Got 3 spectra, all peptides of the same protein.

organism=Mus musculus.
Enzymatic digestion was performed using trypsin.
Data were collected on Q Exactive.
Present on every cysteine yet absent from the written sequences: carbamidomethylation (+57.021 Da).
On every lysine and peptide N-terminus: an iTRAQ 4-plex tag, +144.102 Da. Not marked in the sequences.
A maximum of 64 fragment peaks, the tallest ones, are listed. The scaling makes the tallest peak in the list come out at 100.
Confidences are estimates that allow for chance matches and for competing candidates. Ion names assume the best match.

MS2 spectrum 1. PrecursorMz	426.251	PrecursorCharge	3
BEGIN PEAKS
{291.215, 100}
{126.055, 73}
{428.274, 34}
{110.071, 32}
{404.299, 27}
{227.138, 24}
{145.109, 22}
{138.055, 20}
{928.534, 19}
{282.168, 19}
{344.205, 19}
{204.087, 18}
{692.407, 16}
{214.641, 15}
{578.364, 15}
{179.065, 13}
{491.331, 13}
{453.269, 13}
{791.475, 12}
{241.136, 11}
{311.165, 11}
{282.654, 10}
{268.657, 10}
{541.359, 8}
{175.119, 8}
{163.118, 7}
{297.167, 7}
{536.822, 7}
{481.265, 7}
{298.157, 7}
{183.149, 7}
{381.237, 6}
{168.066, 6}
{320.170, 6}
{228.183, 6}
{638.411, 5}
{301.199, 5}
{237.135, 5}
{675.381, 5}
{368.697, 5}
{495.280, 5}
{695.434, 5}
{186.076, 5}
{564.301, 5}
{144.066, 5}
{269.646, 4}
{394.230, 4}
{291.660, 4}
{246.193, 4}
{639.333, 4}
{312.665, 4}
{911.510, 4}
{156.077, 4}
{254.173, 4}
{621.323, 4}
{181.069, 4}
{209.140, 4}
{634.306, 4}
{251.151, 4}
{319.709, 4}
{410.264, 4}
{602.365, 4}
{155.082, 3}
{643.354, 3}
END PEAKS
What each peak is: 291.215: y1 +K | 428.274: y2 +H | 214.641: y2 2+ | 541.359: y3 +L | 638.411: y4 +P | 319.709: y4 2+ | 695.434: y5 +G | 344.205: b3 +AAG | 481.265: b4 +H | 241.136: b4 2+ | 291.660: b5 2+ +T | 639.333: b6 +G | 320.170: b6 2+ | 368.697: b7 2+ +P | 410.264: y2-H2O | 564.301: b5-H2O | 282.654: b5-H2O 2+ | 621.323: b6-H2O | 311.165: b6-H2O 2+ | 453.269: a4 | 110.071: immonium H | 145.109: intact tag
Best hit: AAGHTGPLHK (0.99)

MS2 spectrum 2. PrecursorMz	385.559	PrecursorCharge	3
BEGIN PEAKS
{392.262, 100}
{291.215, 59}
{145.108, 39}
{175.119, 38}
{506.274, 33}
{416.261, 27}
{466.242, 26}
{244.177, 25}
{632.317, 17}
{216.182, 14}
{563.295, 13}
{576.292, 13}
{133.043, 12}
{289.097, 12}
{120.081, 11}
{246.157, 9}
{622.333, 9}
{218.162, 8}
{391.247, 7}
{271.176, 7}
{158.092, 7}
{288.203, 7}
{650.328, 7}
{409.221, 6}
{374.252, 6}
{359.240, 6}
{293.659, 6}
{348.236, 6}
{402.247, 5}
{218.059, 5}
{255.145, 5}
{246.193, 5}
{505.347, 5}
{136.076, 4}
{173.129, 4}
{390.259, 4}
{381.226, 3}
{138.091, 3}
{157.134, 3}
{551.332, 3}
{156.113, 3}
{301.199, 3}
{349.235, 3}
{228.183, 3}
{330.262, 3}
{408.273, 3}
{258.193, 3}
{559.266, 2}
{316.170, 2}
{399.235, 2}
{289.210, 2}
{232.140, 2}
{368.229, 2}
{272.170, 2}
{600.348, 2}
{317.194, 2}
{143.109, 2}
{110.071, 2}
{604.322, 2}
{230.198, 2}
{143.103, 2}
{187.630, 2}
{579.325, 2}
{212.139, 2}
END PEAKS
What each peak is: 291.215: y1 +K | 392.262: y2 +T | 505.347: y3 +I | 244.177: b1 +V | 391.247: b2 +F | 506.274: b3 +D | 563.295: b4 +G | 650.328: b5 +S | 374.252: y2-H2O | 187.630: y2-H2O 2+ | 632.317: b5-H2O | 216.182: a1 | 622.333: a5 | 120.081: immonium F | 145.108: intact tag
Best hit: VFDGSITK (0.99)

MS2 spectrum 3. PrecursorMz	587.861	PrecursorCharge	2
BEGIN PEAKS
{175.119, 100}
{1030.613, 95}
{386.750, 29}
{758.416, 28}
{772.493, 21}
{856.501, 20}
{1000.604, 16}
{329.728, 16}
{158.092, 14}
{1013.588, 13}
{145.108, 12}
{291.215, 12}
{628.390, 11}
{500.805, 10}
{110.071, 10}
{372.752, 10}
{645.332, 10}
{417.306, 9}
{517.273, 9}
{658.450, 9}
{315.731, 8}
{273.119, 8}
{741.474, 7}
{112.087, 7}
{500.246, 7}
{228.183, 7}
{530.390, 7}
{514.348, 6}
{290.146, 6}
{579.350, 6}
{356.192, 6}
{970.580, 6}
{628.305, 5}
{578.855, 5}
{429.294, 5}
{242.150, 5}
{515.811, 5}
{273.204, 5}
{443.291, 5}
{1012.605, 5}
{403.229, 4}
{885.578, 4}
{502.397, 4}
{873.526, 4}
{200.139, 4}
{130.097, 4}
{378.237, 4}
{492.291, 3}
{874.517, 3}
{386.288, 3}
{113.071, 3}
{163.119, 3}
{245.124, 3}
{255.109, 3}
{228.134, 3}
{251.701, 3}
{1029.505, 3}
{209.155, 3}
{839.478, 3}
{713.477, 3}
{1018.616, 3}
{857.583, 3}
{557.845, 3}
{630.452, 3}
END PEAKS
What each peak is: 175.119: y1 +R | 290.146: y2 +D | 403.229: y3 +L | 517.273: y4 +N | 645.332: y5 +Q | 758.416: y6 +L | 417.306: b1 +K | 530.390: b2 +L | 658.450: b3 +Q | 772.493: b4 +N | 386.750: b4 2+ | 885.578: b5 +L | 443.291: b5 2+ | 1000.604: b6 +D | 500.805: b6 2+ | 158.092: y1-NH3 | 273.119: y2-NH3 | 500.246: y4-NH3 | 628.305: y5-NH3 | 378.237: b4-NH3 2+ | 492.291: b6-NH3 2+ | 502.397: a2 | 630.452: a3 | 857.583: a5 | 578.855: parent-H2O 2+ | 579.350: parent-NH3 2+ | 200.139: internal NL-CO | 228.134: internal NL | 242.150: internal LQ | 356.192: internal LQN | 112.087: immonium R-NH3 | 145.108: intact tag
Best hit: KLQNLDR (0.99)

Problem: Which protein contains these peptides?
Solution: Angiotensin-converting enzyme (Ace, P09470).

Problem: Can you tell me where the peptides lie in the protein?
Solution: KLQNLDR (728-734), VFDGSITK (1081-1088), AAGHTGPLHK (1150-1159).

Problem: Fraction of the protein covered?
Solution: They account for 25 of the protein's 1312 residues (2%).